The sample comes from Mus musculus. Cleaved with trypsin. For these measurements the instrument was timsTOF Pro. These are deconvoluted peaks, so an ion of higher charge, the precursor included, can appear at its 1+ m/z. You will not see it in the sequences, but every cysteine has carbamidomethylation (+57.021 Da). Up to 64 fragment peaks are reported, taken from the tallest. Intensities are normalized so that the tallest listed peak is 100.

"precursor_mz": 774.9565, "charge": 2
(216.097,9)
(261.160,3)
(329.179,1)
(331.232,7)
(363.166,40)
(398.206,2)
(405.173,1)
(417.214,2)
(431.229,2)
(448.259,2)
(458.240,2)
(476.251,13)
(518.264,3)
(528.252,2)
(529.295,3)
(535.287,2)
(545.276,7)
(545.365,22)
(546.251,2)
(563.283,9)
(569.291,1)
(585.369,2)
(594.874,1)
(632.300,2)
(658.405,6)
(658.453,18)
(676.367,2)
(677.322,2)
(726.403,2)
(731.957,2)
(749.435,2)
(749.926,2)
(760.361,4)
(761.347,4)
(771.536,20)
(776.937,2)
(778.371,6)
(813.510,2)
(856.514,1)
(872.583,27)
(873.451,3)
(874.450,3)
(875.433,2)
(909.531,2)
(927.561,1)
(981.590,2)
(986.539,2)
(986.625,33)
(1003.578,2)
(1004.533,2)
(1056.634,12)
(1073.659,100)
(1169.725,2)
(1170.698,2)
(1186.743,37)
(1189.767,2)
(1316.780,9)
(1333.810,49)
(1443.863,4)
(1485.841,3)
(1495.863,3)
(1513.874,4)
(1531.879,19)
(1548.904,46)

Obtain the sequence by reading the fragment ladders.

The uncharged mass of the precursor at m/z 774.9565 (2+) is 1547.898 Da.

We read the y series from the C-terminus, starting from water plus a proton (19.018):
y 331.232: +312.214 = perhaps R + R
y 545.365: +214.133 = a gap that fits L/I + T (order open)
y 658.453: +113.088 = L/I
y 771.536: +113.083 = L/I
y 872.583: +101.047 = T
y 986.625: +114.042 = N
y 1073.659: +87.034 = S
y 1186.743: +113.084 = L/I
y 1333.810: +147.067 = F
From the end of the y ladder to the whole peptide (MH+): 215.10 = a gap that fits N + T, or Q + S (order open)

b series, reading in from the N-terminus, initial value a proton (1.007):
b2 216.097: +215.090 = a gap that fits N + T, or Q + S (order open)
b3 363.166: +147.069 = F
b4 476.251: +113.085 = L/I
b5 563.283: +87.032 = S
b6 677.322: +114.039 = N
b7 778.371: +101.049 = T
b9 1004.533: +226.162 = perhaps L/I + L/I

Sequence with mass gaps: <gap 215.090>FLSNTLL<gap 214.133><gap 312.214>. Leu and Ile weigh the same, so both are written L.

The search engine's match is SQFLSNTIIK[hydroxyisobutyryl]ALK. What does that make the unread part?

215.090: SQ, 215.091 by calculation
214.133: K[hydroxyisobutyryl], 214.132 by calculation
312.214: ALK, 312.216 by calculation
Whole peptide: calculated 1547.892 Da, measured 1547.898.

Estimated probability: 90%
Identified fragments:
331.232  y3+
545.365  y4+
658.453  y5+
771.536  y6+
872.583  y7+
986.625  y8+
1073.659  y9+
1186.743  y10+
1333.810  y11+
216.097  b2+
363.166  b3+
476.251  b4+
563.283  b5+
677.322  b6+
778.371  b7+
1004.533  b9+
1056.634  y9-NH3+
1169.725  y10-NH3+
585.369  y10-NH3++
1316.780  y11-NH3+
658.405  y11-H2O++
1443.863  y12-H2O+
458.240  b4-H2O+
545.276  b5-H2O+
546.251  b5-NH3+
760.361  b7-H2O+
761.347  b7-NH3+
873.451  b8-H2O+
986.539  b9-H2O+
448.259  a4+
535.287  a5+
1548.904  prec+
261.160  int. FL
874.450  b8-H2O+ isotope